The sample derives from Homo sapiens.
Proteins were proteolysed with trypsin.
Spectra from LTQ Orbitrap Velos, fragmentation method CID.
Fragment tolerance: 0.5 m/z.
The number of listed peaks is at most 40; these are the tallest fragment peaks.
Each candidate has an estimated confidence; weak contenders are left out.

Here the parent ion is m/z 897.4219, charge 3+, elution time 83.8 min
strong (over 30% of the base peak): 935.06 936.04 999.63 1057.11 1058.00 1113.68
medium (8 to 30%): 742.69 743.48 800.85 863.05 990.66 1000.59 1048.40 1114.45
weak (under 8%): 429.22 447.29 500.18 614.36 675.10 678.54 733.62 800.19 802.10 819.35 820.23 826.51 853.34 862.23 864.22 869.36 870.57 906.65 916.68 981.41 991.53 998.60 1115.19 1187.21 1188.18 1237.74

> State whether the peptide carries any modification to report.
Yes, it is modified: a heavy SILAC label on R18 and a heavy SILAC label on R23.

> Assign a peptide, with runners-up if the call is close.
ESTFLDEGPDDEQEVPLR[Label:13C(6)15N(4)]EHATR[Label:13C(6)15N(4)], probability 99%

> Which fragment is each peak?
447.29 -> b4-H2O; 614.36 -> y10++; 678.54 -> y11++; 742.69 -> y12++ or y19+++; 800.85 -> y13++; 906.65 -> y15++; 935.06 -> y16++; 990.66 -> y17-H2O++; 999.63 -> y8 or y17++; 1048.40 -> y18-H2O++ or y18-NH3++; 1057.11 -> y18++; 1113.68 -> y19++; 1187.21 -> y20++; 1237.74 -> y21++

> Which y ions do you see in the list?
y10, y11, y13, y15, y16, y18, y19, y20 and y21.

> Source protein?
Microtubule-associated protein 1A (MAP1A, P78559), residues 1726 to 1748.

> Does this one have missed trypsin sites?
None.